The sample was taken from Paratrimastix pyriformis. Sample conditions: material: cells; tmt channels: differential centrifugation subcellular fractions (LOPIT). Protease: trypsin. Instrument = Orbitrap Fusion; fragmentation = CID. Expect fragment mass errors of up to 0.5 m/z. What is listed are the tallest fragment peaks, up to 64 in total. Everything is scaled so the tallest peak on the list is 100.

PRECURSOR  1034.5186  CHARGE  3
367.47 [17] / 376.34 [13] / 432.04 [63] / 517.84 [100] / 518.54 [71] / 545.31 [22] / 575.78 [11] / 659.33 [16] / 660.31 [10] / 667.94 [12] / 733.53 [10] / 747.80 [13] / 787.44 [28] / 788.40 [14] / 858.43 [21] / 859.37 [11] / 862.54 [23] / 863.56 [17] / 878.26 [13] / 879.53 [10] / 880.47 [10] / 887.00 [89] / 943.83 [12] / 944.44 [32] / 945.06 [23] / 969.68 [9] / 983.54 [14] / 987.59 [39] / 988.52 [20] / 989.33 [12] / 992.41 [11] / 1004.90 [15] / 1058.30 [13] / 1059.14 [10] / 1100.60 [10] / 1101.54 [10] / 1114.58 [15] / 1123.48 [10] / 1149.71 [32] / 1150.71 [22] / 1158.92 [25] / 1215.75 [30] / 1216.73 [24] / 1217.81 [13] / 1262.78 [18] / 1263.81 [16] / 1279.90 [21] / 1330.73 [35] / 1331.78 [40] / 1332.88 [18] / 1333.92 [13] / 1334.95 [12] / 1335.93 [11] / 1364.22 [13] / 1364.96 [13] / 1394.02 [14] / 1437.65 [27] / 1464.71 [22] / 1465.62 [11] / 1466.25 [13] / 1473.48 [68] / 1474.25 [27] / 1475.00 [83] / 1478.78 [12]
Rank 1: (+229.16)-SVENQAELDDFMC(+57.02)ALDGDEK(+229.16)K(+229.16)
ID confidence: almost certain, 99%
Could also be: none in contention
Elemental formula: C123[13C]12H216N29[15N]3O46S2
Calculated mass: 3100.5302 Da
Mass error: +1.2 ppm
Share of listed intensity explained: 43%
Protein match: phosphopyruvate hydratase (PAPYR_1396, A0SNX4)
Protein's organism: Paratrimastix pyriformis
Ion assignments:
367.47 [17] (y2^2+) / 376.34 [13] (y1) / 432.04 [63] (y3^2+) / 517.84 [100] (y5^2+) / 518.54 [71] (unassigned) / 545.31 [22] (b3) / 575.78 [11] (unassigned) / 659.33 [16] (b4) / 660.31 [10] (unassigned) / 667.94 [12] (unassigned) / 733.53 [10] (y2) / 747.80 [13] (unassigned) / 787.44 [28] (b5) / 788.40 [14] (b5 iso1) / 858.43 [21] (b6) / 859.37 [11] (b6 iso1) / 862.54 [23] (y3) / 863.56 [17] (unassigned) / 878.26 [13] (unassigned) / 879.53 [10] (unassigned) / 880.47 [10] (unassigned) / 887.00 [89] (unassigned) / 943.83 [12] (unassigned) / 944.44 [32] (y12^2+) / 945.06 [23] (unassigned) / 969.68 [9] (unassigned) / 983.54 [14] (unassigned) / 987.59 [39] (b7) / 988.52 [20] (b7 iso1) / 989.33 [12] (unassigned) / 992.41 [11] (unassigned) / 1004.90 [15] (unassigned) / 1058.30 [13] (y14^2+) / 1059.14 [10] (unassigned) / 1100.60 [10] (b8) / 1101.54 [10] (unassigned) / 1114.58 [15] (unassigned) / 1123.48 [10] (unassigned) / 1149.71 [32] (y6) / 1150.71 [22] (y6 iso1) / 1158.92 [25] (unassigned) / 1215.75 [30] (b9) / 1216.73 [24] (b9 iso1) / 1217.81 [13] (unassigned) / 1262.78 [18] (y7) / 1263.81 [16] (y7 iso1) / 1279.90 [21] (unassigned) / 1330.73 [35] (b10) / 1331.78 [40] (unassigned) / 1332.88 [18] (unassigned) / 1333.92 [13] (unassigned) / 1334.95 [12] (unassigned) / 1335.93 [11] (unassigned) / 1364.22 [13] (unassigned) / 1364.96 [13] (unassigned) / 1394.02 [14] (unassigned) / 1437.65 [27] (unassigned) / 1464.71 [22] (unassigned) / 1465.62 [11] (unassigned) / 1466.25 [13] (unassigned) / 1473.48 [68] (unassigned) / 1474.25 [27] (unassigned) / 1475.00 [83] (unassigned) / 1478.78 [12] (unassigned)